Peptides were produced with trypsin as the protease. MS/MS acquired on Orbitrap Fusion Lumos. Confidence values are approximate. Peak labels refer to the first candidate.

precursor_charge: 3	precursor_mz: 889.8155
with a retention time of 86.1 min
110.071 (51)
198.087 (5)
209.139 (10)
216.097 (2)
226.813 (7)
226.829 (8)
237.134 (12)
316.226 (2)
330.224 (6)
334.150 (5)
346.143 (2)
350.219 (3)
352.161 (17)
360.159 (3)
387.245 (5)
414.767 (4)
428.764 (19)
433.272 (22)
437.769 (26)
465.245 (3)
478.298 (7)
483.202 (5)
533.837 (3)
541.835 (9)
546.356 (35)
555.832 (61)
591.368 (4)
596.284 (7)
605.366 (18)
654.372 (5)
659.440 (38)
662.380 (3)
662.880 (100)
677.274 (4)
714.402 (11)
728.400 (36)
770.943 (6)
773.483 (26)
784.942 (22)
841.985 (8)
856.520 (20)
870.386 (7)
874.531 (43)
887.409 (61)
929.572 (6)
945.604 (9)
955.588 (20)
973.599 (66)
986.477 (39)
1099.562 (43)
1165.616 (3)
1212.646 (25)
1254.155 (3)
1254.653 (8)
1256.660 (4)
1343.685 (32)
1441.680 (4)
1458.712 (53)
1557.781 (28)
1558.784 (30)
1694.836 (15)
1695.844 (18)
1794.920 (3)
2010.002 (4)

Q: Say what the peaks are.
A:
- y5, 677.27
- y7 +PL, 887.41
- y8 +V, 986.48
- y9 +I, 1099.56
- y10 +L, 1212.65
- y11 +M, 1343.69
- y12 +D, 1458.71
- y13 +V, 1557.78
- y14 +H, 1694.84
- b1 +[TMTpro]-Q, 433.27
- b2 +L, 546.36
- b3 +I, 659.44
- b4 +N, 773.48
- b5 +T, 874.53
- b6 +V, 973.60
- b7++ +H, 555.83
- b8++ +V, 605.37
- b9++ +D, 662.88
- b10++ +M, 728.40
- b11++ +L, 784.94
- y7-NH3, 870.39
- y12-NH3, 1441.68
- b5-H2O, 856.52
- b6-H2O, 955.59
- b9-NH3++, 654.37
- a6, 945.60
- int NT-H2O, 198.09
- int VH-CO, 209.14
- int NT, 216.10
- int VH, 237.13
- int VDM, 346.14
- int HVD, 352.16
- int DML, 360.16
- int HVDM, 483.20
- immonium H, 110.07
- y13 M+1, 1558.78
- y14 M+1, 1695.84

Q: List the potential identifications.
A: [TMTpro]-QLINTVHVDMLIVPLRDEEE (confidence 0.99)

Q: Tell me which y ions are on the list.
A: y5, y7, y8, y9, y10, y11, y12, y13 and y14.

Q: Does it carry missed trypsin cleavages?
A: The count is 1, after R16.

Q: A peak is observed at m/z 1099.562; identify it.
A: Peak m/z 1099.562 -> y9: the last 9 residues (IVPLRDEEE), charge 1+.

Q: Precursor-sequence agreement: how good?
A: The calculated value is m/z 889.8164, and the resulting error is -1.0 ppm.